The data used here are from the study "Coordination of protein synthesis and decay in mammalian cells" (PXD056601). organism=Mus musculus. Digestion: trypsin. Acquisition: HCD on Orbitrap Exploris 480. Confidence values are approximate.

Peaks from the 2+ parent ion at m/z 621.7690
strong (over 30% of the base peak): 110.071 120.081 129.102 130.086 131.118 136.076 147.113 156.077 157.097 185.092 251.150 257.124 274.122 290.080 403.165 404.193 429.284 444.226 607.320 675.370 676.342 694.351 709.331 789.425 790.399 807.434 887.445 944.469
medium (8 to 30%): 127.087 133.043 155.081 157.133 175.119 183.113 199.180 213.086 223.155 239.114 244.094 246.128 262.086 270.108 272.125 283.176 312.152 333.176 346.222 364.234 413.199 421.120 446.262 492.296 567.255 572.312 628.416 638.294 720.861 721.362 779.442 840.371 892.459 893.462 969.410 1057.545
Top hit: IC[Carbamidomethyl]EMAAYFTH
Probability correct: 99%
Modifications: carbamidomethylation on C2
Chemical formula: C55H79N13O16S2
Theoretical neutral mass: 1241.5209 Da
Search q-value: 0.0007
Protein's organism: Mus musculus
Cleavage: one end was not made by the enzyme
Order not fixed by the main ion series: I1-C2
Annotated peaks: imm H 110.071 | imm F 120.081 | imm C(cam) 133.043 | imm Y 136.076 | y1 156.077 | y2-H2O 239.114 | a2 246.128 | y2 257.124 | b2 274.122 | b3 403.165 | y3 404.193 | internal C[Carbamidomethyl]EM 421.120 | y4 567.255 | y5 638.294 | y6 709.331 | y7 840.371 | y8 969.410